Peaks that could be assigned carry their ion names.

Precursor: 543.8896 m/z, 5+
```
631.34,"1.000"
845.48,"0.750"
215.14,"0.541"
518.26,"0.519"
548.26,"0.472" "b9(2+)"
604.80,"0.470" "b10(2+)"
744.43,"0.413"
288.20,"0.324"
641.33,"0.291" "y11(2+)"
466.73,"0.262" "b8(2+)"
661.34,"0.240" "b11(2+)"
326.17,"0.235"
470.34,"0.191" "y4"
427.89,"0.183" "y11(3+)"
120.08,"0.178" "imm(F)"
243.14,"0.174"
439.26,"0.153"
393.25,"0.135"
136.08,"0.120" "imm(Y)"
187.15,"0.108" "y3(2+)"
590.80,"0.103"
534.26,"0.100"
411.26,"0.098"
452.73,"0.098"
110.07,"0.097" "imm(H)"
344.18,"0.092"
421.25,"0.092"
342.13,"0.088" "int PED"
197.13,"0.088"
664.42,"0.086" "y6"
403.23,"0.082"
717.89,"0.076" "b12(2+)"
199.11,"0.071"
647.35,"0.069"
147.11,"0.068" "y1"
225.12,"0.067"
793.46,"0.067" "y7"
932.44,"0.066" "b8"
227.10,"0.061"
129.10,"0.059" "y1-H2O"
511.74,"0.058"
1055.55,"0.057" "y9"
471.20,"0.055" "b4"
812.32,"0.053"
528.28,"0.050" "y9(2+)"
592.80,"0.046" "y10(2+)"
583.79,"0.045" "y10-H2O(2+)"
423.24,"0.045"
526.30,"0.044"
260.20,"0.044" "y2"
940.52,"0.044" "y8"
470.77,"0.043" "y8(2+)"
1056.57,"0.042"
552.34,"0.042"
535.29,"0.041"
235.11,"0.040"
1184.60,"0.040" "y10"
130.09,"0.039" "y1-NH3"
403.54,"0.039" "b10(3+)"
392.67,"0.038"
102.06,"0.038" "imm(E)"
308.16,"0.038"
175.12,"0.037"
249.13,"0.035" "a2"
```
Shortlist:
- FEGHPNLHYLLLPEDFEGHPLIK [almost certain]
Mods: none
Elemental formula: C129H187N31O34
Monoisotopic mass: 2714.3857 Da
Backbone bonds with an ion: 15 of 22
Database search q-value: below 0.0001
Protein: NADH:ubiquinone oxidoreductase 30kDa subunit domain-containing protein (C3Y92_12735, A0A4P6HN41)
Residues: 114-136
Measured neutral mass: 2714.412 Da
Residues whose order the peaks leave open: F1-H4, P5-H8, G18-H19

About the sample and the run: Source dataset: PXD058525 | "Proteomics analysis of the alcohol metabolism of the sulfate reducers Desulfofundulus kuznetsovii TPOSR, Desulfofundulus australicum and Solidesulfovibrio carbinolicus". The proteins underwent trypsin digestion. Fragment spectra were generated by HCD and measured on Orbitrap Exploris 480.